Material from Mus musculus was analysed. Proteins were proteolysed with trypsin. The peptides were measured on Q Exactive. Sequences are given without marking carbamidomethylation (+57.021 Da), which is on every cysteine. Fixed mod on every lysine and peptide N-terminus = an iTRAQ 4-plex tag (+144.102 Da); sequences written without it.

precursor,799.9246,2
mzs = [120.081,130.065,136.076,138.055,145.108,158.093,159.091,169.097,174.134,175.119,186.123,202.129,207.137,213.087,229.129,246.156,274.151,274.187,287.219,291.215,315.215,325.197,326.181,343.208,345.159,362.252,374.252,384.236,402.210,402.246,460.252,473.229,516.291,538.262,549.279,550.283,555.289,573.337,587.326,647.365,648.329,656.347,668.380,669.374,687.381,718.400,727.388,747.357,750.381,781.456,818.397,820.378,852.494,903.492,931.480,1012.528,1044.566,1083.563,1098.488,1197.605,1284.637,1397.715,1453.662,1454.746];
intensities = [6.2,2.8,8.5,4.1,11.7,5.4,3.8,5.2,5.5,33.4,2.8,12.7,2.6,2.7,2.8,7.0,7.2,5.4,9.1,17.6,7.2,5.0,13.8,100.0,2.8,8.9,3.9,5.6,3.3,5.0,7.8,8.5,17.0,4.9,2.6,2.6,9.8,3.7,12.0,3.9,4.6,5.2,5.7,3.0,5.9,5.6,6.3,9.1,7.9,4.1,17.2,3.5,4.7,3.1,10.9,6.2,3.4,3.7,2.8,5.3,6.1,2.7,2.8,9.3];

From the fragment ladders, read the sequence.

With m/z 799.9246 and charge 2+, the precursor has a neutral mass of 1597.835 Da.

y series, C-terminal residue first, counted from water plus a proton (19.018):
y1 175.119: +156.101 = R
y2 246.156: +71.037 = A
y3 343.208: +97.052 = P
y5 555.289: +212.081 = a gap that fits D + P (order open)
y7 781.456: +226.167 = maybe L/I + L/I
y8 852.494: +71.038 = A
y9 1012.528: +160.034 = C(+57.02)
y10 1083.563: +71.035 = A
y11 1197.605: +114.042 = N
y12 1284.637: +87.032 = S
y13 1397.715: +113.078 = L/I
From the final y ion to the full peptide (MH+): 201.13 = G with the terminal +144.10

Starting from a proton (1.007), the b series reads from the N-terminus:
b1 202.129: +201.122 = G with the terminal +144.10
b2 315.215: +113.086 = L/I
b3 402.246: +87.031 = S
b4 516.291: +114.045 = N
b5 587.326: +71.035 = A
b6 747.357: +160.031 = C(+57.02)
b7 818.397: +71.040 = A
b8 931.480: +113.083 = L/I
b9 1044.566: +113.086 = L/I

The steps fix GLSNACALL<gap 212.081>PAR, where a mass stands for residues that they leave open. I and L are not distinguished.

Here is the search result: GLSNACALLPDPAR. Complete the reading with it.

PD weighs 212.080, for the gap of 212.081.
The whole peptide comes to 1597.837 Da, against 1597.835 measured.

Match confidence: 0.99
Annotation: 343.21 [y3]; 175.12 [y1]; 818.40 [b7]; 516.29 [b4]; 326.18 [y3-NH3]; 202.13 [b1]; 587.33 [b5]; 145.11 [cleaved tag]; 931.48 [b8]; 555.29 [y5]; 287.22 [a2]; 747.36 [b6]; 315.22 [b2]; 246.16 [y2]; 1012.53 [y9]; 1284.64 [y12]; 384.24 [b3-H2O]; 174.13 [a1]; 158.09 [y1-NH3]; 1197.61 [y11]; 169.10 [internal-PA]; 325.20 [y3-H2O]; 402.25 [b3]; 538.26 [y5-NH3]; 852.49 [y8]; 781.46 [y7]; 374.25 [a3]; 1083.56 [y10]; 1044.57 [b9]; 229.13 [y2-NH3]; 345.16 [internal-CAL]; 1397.72 [y13]; 213.09 [internal-PD]